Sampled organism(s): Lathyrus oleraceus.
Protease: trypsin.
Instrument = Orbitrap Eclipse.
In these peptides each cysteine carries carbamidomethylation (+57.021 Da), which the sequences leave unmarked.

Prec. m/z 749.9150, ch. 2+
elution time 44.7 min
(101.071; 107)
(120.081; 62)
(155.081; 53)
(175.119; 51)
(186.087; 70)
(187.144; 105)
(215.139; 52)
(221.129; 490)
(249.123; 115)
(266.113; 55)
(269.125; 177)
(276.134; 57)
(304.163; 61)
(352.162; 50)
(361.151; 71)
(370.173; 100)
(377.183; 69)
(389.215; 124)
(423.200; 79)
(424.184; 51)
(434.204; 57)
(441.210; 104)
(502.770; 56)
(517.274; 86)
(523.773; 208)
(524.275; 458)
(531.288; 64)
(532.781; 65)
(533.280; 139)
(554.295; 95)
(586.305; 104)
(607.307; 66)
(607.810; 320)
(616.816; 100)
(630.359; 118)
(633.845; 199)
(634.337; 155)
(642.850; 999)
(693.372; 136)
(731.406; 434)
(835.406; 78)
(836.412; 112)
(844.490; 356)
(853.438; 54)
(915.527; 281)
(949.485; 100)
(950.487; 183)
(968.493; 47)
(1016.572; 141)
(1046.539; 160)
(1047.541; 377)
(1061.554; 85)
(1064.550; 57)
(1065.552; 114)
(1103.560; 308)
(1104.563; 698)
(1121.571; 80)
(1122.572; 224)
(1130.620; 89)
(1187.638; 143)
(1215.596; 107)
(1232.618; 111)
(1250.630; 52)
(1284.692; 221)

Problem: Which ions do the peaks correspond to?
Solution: y4 at 389.215; y5 at 517.274; y6 at 630.359; y7 at 731.406; y8 at 844.490; y9 at 915.527; y10 at 1016.572; y11 at 1130.620; y12 at 1187.638; y13 at 1284.692; y13^2 at 642.850; y14^2 at 693.372; b2 at 215.139; y13-18^2 at 633.845; y13-17^2 at 634.337; a2 at 187.144; internal-PGN at 269.125; internal-TPGN at 370.173; internal-PGNTA at 441.210; internal-PGNTAI at 554.295; imm. Q at 101.071

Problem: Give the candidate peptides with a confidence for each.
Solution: ITPGNTAITLQGNAK (very strong, 99%)

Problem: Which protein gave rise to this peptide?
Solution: Non-seed lectin (P16270, Pisum sativum), residues 34 to 48; it is shared, with other genes numbering 3.

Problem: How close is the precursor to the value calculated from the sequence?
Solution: Theory gives m/z 749.9148; the error is then +0.2 ppm.

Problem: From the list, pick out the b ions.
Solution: b2.

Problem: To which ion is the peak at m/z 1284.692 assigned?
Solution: The annotation at m/z 1284.692 is y13, which stands for the last 13 residues (PGNTAITLQGNAK), charge 1+.